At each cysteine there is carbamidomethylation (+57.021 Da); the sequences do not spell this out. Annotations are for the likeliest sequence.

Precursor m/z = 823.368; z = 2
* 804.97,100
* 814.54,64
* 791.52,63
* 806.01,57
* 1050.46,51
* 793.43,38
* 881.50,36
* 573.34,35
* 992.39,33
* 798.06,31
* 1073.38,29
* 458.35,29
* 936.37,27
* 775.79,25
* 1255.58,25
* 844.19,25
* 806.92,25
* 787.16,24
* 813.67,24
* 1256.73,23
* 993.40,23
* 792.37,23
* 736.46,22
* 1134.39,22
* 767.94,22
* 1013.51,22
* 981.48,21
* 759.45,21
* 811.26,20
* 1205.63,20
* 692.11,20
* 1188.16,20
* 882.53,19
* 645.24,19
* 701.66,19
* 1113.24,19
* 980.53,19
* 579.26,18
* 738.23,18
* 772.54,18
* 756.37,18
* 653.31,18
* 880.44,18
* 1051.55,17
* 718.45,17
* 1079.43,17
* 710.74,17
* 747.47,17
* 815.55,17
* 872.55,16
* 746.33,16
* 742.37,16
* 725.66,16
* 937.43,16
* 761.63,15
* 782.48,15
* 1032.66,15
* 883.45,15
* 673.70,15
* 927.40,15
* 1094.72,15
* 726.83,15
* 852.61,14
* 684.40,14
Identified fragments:
y4 458.35
y5 +N[Deamidated] 573.34
y8 +TM[Oxidation]D 936.37
y9 +N 1050.46
b8 811.26
b10 +M[Oxidation]D 1073.38
b6-NH3 579.26
parent-H2O 2+ 814.54
y8 isotope 937.43
y9 isotope 1051.55
Possible sequences: {"FGNGGYNTM[Oxidation]DN[Deamidated]GLLR": "35%", "none of these": "65%"}

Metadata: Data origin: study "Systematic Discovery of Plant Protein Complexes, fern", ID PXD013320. Biological source: Ceratopteris richardii. Recorded for this sample: run type: fraction series; material: frond extract; extract: native extract, size exclusion chromatography. Proteins were cut into peptides with trypsin. What were the spectra measured on? Orbitrap Fusion. The fragment scans are low resolution (about ±0.5 m/z).